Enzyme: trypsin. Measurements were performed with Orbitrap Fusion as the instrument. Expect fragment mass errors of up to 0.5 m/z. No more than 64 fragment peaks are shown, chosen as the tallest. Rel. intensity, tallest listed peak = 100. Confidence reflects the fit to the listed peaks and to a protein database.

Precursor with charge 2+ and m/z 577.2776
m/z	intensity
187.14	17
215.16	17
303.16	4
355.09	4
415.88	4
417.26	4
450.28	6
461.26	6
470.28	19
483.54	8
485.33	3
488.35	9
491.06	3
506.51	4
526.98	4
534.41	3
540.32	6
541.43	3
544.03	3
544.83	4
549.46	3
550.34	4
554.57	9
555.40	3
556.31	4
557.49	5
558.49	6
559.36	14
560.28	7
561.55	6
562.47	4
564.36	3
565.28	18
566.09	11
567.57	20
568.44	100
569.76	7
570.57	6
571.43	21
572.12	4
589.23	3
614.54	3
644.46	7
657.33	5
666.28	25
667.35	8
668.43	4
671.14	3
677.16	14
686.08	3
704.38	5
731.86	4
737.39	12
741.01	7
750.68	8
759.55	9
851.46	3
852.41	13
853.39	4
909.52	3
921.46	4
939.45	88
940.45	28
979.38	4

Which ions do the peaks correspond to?
303.16 [y2] | 450.28 [y3] | 565.28 [y4] | 666.28 [y5] | 737.39 [y6] | 852.41 [y7] | 939.45 [y8] | 215.16 [b2] | 417.26 [b4] | 488.35 [b5] | 589.23 [b6] | 704.38 [b7] | 851.46 [b8] | 979.38 [b9] | 921.46 [y8-H2O] | 187.14 [a2] | 470.28 [b5-H2O or y8²⁺] | 568.44 [p-H2O²⁺] | 667.35 [y5 isotope] | 853.39 [y7 isotope] | 940.45 [y8 isotope]

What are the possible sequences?
#1 TLSDATDFQR - 99%